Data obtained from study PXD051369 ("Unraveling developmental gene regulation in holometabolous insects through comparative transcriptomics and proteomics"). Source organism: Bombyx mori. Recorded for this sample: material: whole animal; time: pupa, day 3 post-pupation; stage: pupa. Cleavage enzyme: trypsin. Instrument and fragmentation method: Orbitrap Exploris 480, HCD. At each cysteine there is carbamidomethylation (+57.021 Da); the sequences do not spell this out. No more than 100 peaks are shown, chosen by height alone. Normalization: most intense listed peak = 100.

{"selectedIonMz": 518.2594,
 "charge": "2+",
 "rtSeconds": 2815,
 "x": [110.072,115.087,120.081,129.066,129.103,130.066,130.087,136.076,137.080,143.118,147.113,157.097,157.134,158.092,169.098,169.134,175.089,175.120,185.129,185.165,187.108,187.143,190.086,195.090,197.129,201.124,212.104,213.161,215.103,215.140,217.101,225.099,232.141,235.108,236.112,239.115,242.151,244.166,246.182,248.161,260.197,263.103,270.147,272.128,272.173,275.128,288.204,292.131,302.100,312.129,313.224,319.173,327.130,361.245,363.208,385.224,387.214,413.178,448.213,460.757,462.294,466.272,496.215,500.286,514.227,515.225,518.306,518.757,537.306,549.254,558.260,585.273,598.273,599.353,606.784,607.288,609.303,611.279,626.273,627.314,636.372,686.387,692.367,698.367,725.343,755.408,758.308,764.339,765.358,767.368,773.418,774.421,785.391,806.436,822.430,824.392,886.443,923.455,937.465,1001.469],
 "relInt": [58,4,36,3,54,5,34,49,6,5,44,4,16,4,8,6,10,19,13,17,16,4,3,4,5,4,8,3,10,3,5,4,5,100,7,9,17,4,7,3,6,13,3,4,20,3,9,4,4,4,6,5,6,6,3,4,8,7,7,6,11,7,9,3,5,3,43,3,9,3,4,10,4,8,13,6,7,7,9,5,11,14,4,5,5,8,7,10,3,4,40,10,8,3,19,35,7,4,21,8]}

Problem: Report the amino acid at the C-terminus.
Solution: Lysine, symbol K.

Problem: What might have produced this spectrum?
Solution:
  DFSSHTTLK: 0.99

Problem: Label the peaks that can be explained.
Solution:
| m/z | ion |
|---|---|
| 110.072 | immonium H |
| 120.081 | immonium F |
| 129.103 | y1-18 |
| 130.087 | y1-17 |
| 147.113 | y1 |
| 235.108 | a2 |
| 236.112 | a2 iso1 |
| 260.197 | y2 |
| 263.103 | b2 |
| 312.129 | internal SSH |
| 361.245 | y3 |
| 387.214 | y7^2 |
| 413.178 | internal SSHT |
| 462.294 | y4 |
| 599.353 | y5 |
| 686.387 | y6 |
| 755.408 | y7-18 |
| 758.308 | b7-18 |
| 773.418 | y7 |
| 774.421 | y7 iso1 |

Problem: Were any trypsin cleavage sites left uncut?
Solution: The peptide contains none.

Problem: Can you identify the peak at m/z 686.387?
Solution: The peak at m/z 686.387 is the ion y6, which here means the last 6 residues (SHTTLK), charge 1+.